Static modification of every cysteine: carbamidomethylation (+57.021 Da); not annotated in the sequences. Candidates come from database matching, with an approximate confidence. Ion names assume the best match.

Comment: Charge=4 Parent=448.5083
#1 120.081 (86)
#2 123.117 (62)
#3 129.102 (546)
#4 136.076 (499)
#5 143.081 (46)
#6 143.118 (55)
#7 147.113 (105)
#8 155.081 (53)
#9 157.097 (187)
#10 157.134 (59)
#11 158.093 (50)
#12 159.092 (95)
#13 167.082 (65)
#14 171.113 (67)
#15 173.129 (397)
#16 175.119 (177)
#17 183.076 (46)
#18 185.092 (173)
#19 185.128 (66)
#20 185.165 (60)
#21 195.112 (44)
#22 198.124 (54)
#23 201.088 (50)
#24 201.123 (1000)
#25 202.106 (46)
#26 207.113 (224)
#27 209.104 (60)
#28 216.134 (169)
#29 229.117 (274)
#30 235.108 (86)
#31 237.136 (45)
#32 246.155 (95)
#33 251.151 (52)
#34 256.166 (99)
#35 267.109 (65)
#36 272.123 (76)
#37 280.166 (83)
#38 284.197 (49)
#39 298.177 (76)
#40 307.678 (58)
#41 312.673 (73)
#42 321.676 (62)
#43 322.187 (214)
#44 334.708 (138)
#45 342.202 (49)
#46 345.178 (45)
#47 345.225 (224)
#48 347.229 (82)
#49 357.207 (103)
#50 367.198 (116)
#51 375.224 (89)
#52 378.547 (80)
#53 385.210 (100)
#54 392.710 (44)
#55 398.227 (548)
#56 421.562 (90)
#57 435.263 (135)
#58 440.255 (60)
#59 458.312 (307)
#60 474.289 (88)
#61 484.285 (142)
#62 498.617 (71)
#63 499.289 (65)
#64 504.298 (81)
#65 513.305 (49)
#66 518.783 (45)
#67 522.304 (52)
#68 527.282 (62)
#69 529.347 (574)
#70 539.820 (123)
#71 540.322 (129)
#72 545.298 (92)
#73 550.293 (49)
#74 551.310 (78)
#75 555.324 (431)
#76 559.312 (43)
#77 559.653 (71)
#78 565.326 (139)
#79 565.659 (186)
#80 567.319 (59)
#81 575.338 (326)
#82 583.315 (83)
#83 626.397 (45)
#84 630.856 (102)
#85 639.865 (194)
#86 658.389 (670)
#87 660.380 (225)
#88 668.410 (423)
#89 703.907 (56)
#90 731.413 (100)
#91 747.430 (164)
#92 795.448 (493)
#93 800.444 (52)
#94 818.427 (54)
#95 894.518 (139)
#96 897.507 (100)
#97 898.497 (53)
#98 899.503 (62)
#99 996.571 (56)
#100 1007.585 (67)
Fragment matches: internal AA (143.081), internal VA-CO (143.118), a2 (157.097), internal AL-CO (157.134), y1-NH3 (158.093), b2-H2O (167.082), internal VA (171.113), internal SL-CO (173.129), y1 (175.119), internal EA-H2O (183.076), b2 (185.092), internal AL (185.128), internal SK-H2O (198.124), internal EA (201.088), internal SL (201.123), internal SK (216.134), internal VH (237.136), y2 (246.155), internal AAL (256.166), internal HE (267.109), internal EAA (272.123), b3-H2O (280.166), internal ALV (284.197), b3 (298.177), b6-H2O²⁺ (312.673), b6²⁺ (321.676), internal SKE (345.178), y3 (345.225), b4-H2O (367.198), b11³⁺ (378.547), b4 (385.210), b8²⁺ (392.710), y7²⁺ (398.227), b12³⁺ (421.562), b9-H2O²⁺ (440.255), y4 (458.312), y14³⁺ (498.617), y9²⁺ (504.298), b5 (513.305), y5 (529.347), y10²⁺ (539.820), y10²⁺ iso1 (540.322), y16³⁺ (565.326), y16³⁺ iso1 (565.659), b11²⁺ (567.319), y11²⁺ (575.338), y12-H2O²⁺ (630.856), y12²⁺ (639.865), y6 (658.389), y13²⁺ (703.907), y14²⁺ (747.430), y7 (795.448), b16-NH3²⁺ (800.444), y8 (894.518), b9 (897.507), b10 (996.571), y9 (1007.585)
Proposed sequence: PSLSKEAALVHEALVAR
Assignment confidence: almost certain
Intensity explained: 62%
Cleavages seen: 16 of 16
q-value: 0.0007
Source protein: GTP cyclohydrolase 1 (folE, P0A6T7)
Location: 2-18
Measured neutral mass: 1790.004 Da
Order taken from the database: none

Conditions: The study covers Escherichia coli and Saccharomyces cerevisiae. Sample conditions: material: recombinant Trx-Pol32 RBM (aa 248-264) fusion protein expressed in E. coli; treatment: in vitro kinase reaction with TAP-tagged Rim11. Proteolysis was carried out with trypsin. Peptides were fragmented with HCD and the spectra were recorded on Orbitrap Exploris 480.